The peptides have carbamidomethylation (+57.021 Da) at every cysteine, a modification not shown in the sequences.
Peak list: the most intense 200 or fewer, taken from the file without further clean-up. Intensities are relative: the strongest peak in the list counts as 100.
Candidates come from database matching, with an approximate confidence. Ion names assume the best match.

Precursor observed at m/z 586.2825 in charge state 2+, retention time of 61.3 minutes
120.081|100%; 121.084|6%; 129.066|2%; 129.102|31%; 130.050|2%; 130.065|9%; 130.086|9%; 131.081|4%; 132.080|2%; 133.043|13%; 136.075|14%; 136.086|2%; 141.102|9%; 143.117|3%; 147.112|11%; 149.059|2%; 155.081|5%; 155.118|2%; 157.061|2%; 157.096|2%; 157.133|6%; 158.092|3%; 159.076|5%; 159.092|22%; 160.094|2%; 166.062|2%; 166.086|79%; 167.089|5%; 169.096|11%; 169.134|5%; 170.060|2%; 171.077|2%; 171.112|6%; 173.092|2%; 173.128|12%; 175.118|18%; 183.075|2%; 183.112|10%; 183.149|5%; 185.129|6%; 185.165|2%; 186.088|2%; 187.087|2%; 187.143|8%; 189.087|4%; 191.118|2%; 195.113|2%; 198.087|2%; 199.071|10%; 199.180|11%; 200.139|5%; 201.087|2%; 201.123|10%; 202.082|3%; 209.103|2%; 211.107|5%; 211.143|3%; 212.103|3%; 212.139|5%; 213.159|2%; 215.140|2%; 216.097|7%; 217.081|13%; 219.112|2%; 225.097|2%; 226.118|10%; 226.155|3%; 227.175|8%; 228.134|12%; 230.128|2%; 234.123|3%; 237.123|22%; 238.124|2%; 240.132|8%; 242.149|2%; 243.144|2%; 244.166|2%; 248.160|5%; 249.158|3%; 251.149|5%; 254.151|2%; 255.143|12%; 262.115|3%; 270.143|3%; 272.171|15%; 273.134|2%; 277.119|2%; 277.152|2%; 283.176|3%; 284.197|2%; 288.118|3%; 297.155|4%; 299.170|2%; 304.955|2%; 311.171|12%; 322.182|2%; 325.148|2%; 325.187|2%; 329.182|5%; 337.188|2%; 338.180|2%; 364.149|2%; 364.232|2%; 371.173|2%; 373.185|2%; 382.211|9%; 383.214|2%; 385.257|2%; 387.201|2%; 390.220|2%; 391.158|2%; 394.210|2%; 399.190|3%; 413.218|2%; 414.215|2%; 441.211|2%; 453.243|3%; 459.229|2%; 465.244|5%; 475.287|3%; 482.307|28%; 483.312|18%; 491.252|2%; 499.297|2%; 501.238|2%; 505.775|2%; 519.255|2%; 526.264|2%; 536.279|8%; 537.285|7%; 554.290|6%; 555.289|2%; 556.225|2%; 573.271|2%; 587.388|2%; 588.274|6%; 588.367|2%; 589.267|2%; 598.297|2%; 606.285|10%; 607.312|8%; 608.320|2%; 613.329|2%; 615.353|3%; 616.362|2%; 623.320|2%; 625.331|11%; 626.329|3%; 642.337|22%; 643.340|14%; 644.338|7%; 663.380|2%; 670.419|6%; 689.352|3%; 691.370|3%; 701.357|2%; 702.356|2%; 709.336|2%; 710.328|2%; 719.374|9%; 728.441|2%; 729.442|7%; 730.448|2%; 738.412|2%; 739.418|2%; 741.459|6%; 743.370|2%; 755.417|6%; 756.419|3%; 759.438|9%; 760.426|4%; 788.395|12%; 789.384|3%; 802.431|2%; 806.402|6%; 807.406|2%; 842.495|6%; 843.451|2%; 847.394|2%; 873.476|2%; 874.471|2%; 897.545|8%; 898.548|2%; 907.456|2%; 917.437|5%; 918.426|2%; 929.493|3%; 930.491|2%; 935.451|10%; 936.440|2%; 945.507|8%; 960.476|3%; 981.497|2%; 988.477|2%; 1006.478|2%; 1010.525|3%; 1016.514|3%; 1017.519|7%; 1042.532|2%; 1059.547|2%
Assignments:
166.086,y1
237.123,y2
243.144,b2
519.255,b4
606.285,b5
719.374,b6
806.402,b7
935.451,b8
1006.478,b9
219.112,y2-H2O
226.118,b2-NH3
373.185,b3-NH3
588.274,b5-H2O
701.357,b6-H2O
788.395,b7-H2O
917.437,b8-H2O
918.426,b8-NH3
988.477,b9-H2O
288.118,internal SEA
364.149,internal FES
391.158,internal NFE
120.081,imm. F
121.084,imm. F isotope
167.089,y1 isotope
238.124,y2 isotope
702.356,b6-H2O isotope
807.406,b7 isotope
Putative peptide: KNFESLSEAF
Confidence in the match: 99%
Monoisotopic mass: 1170.5557 Da
Matched intensity: 27%
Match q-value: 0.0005
Measured neutral mass: 1170.550 Da
Residues whose order the peaks leave open: K1-N2, F3-E4

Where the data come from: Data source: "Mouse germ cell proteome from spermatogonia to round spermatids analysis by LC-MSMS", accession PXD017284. The sample originates from Mus musculus. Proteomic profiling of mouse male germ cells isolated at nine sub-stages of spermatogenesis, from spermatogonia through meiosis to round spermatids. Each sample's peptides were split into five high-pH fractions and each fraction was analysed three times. Experimental condition: material: male germ cells; fraction: fraction 5. The proteins had been digested by trypsin. Mass spectrometer Q Exactive HF, fragmentation HCD.